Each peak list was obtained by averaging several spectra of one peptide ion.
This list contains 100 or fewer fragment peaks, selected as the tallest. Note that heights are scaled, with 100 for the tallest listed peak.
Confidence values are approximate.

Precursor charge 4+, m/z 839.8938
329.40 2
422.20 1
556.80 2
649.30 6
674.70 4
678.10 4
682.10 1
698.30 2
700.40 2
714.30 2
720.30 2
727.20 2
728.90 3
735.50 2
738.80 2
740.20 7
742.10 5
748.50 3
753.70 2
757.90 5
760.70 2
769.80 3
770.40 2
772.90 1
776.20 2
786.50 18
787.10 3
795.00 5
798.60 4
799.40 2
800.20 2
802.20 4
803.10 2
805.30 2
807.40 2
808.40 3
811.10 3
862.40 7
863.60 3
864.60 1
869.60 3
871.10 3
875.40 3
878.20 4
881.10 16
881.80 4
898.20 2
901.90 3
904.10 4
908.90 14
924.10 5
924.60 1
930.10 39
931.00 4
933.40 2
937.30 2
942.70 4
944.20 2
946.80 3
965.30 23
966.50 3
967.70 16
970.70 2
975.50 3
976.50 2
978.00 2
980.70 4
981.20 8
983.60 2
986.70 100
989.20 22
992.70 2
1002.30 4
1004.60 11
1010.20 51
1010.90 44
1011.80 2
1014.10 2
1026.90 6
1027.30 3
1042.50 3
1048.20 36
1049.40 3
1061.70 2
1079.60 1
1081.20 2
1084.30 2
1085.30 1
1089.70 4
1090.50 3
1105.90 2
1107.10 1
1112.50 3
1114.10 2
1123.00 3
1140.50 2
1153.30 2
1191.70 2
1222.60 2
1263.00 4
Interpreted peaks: [(986.70, "y26^3+"), (1010.20, "y27^3+"), (1010.90, "y18^2+"), (930.10, "y24^3+"), (1048.20, "y28^3+"), (967.70, "y25^3+"), (881.10, "b16^2+"), (1004.60, "y27-NH3^3+ or y27-H2O^3+"), (862.40, "y7"), (942.70, "y17^2+"), (975.50, "y8"), (863.60, "y7 13C"), (748.50, "y6"), (1112.50, "y9"), (976.50, "y8 13C")]
Peptide matches:
#1 TNLAGLM[Oxidation]DGYFHHEASIEGGQHLNVNVM[Oxidation]NR (secure, 99%)
Theoretical neutral mass: 3355.5462 Da | Bonds covered: 12 of 29 | From protein: Formate acetyltransferase 1 (pflB, P09373) | Location: 684-713 | Taxon: Escherichia coli | Order not shown by the fragments: T1-N2, M7-H12, E14-S16, I17-Q21, V25-R30

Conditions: The sample is from Escherichia coli. Fragmentation by CID. Expect fragment mass errors of up to 0.5 m/z.